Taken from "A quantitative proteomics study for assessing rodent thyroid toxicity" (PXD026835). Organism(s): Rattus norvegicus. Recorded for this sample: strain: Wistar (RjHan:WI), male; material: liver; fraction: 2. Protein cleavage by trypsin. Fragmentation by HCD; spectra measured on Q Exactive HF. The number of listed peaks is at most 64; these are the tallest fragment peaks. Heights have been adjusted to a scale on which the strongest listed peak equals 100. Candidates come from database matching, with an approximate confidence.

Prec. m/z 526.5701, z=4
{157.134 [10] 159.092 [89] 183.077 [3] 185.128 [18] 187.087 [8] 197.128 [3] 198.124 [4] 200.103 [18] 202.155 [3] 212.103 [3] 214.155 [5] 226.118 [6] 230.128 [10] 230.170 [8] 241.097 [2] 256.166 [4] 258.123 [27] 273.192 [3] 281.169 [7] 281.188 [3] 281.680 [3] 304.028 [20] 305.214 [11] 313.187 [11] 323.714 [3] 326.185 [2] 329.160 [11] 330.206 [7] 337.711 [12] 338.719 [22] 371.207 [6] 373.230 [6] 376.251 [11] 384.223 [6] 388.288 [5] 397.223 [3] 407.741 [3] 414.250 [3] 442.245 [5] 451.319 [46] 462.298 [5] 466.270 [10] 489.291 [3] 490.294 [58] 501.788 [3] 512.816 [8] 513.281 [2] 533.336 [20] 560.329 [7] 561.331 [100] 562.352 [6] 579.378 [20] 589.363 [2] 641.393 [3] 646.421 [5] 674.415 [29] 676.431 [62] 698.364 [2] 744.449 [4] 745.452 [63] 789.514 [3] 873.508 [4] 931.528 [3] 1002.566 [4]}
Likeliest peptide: (tmtpro)-ANAIAWALAQIPQK(tmtpro)
Chance of being right: 0.99
Close rivals: none close
PTMs: a TMTpro tag on the N-terminus and a TMTpro tag on K14; Monoisotopic mass: 2102.2497 Da; Error: +0.7 ppm; Share of listed intensity explained: 82%; Precursor neutral mass: 2102.251 Da; Residues the ladder does not order: L8-Q10
Assigned peaks: 157.134: internal AI-CO | 159.092: imm. W | 185.128: internal AI | 198.124: internal PQ-CO | 200.103: internal AQ | 226.118: internal PQ | 230.128: internal AW-CO | 256.166: internal AIA | 258.123: internal AW | 281.680: y2-NH3++ | 305.214: intact tag | 313.187: internal LAQ | 329.160: internal AWA | 330.206: y3-NH3++ | 338.719: y3++ | 371.207: internal IAW | 376.251: b1+ | 384.223: internal ALAQ | 442.245: internal AIAW | 451.319: y1+ | 462.298: a2+ | 490.294: b2+ | 533.336: a3+ | 561.331: b3+ | 562.352: y2-NH3+ | 579.378: y2+ | 646.421: a4+ | 674.415: b4+ | 676.431: y3+ | 745.452: b5+ | 789.514: y4+ | 931.528: b6+ | 1002.566: b7+